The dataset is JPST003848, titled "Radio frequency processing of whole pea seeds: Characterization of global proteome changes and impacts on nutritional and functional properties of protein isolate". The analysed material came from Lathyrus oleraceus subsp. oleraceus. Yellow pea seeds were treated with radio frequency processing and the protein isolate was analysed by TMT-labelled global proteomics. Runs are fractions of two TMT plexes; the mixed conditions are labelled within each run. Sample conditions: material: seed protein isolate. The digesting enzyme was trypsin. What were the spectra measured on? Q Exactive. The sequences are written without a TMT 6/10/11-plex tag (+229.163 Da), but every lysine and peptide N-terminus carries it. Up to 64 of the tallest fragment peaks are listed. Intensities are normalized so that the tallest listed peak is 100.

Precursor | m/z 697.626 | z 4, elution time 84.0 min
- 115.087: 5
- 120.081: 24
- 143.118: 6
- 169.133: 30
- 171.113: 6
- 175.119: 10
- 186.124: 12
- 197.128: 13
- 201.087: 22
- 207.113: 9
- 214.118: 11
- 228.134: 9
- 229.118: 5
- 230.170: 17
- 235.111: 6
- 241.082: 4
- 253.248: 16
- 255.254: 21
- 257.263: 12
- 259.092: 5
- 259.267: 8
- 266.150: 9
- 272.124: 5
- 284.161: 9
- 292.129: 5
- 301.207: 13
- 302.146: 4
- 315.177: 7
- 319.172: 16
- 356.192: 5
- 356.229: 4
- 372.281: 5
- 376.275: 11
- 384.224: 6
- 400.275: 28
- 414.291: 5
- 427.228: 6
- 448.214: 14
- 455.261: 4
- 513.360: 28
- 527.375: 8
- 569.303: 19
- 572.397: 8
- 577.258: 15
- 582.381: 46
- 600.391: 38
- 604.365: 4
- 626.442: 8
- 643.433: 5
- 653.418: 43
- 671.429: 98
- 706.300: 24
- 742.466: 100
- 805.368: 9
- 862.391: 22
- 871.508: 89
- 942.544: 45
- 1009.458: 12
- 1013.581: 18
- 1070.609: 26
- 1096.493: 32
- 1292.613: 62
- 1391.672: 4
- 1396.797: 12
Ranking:
* AVISAAEAAGLNVVPVSFGVEEESGR (prob. 99%)
Matched intensity: 87%
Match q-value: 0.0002
From protein: 4-hydroxy-tetrahydrodipicolinate reductase (KIW84_042735, A0A9D4XFA7)
Residues: 84-109
Protein's organism: Pisum sativum
Observed mass: 2786.475 Da
Stretches of unproven order: L11-V13, P15-V16, S24-G25
Peaks accounted for: {"imm(F)": 120.081, "internal-GL-CO": 143.118, "internal-VP-CO": 169.133, "internal-GL": 171.113, "y1": 175.119, "internal-NV-CO": 186.124, "internal-VP": 197.128, "internal-AE": 201.087, "internal-NV": 214.118, "internal-LN": 228.134, "internal-VE": 229.118, "tag ion": 230.170, "internal-EE-H2O": 241.082, "internal-EE": 259.092, "internal-PVS-H2O": 266.150, "internal-AAE": 272.124, "internal-PVS": 284.161, "internal-SFG": 292.129, "b1": 301.207, "y3-NH3": 302.146, "y3": 319.172, "internal-AGLN": 356.192, "a2": 372.281, "internal-GLNV": 384.224, "b2": 400.275, "y4": 448.214, "b3": 513.360, "a4": 572.397, "y5": 577.258, "b4-H2O": 582.381, "b4": 600.391, "a5": 643.433, "b5-H2O": 653.418, "b5": 671.429, "y6": 706.300, "b6": 742.466, "y7": 805.368, "y8": 862.391, "b7": 871.508, "b8": 942.544, "y9": 1009.458, "b9": 1013.581, "b10": 1070.609, "y10": 1096.493, "y12": 1292.613, "y13": 1391.672, "b13": 1396.797}